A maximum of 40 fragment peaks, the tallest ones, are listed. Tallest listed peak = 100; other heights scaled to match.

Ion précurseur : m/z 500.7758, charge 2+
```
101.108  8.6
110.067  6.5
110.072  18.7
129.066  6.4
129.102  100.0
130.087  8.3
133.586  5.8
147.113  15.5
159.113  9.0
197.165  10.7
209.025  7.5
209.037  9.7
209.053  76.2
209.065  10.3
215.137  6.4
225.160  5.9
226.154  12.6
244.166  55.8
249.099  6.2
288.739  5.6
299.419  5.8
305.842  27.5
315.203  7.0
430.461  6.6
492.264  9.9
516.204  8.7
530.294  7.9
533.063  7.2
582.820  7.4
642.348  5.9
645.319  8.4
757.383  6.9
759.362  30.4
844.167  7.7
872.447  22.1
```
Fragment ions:
  101.108 a1
  129.102 y1-H2O
  130.087 y1-NH3
  147.113 y1
  225.160 b2-NH3
  226.154 y2-H2O
  244.166 y2
  315.203 y3
  492.264 precursor-NH3^2+
  530.294 y5
  645.319 y6
  757.383 b7
  759.362 y7
  872.447 y8
Sequence: KLNDSQAPK, probability 0.99
Molecular formula: C42H73N13O15 | Calculated mass: 999.5349 Da | Precursor neutral mass: 999.537 Da | Termini: one end was not made by the enzyme | Residues whose order the peaks leave open: S5-Q6

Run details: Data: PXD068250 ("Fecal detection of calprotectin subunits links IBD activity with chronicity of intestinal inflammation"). Sample source (organism): Homo sapiens. The peptides result from digestion with trypsin. Data were collected with HCD fragmentation on Orbitrap Eclipse.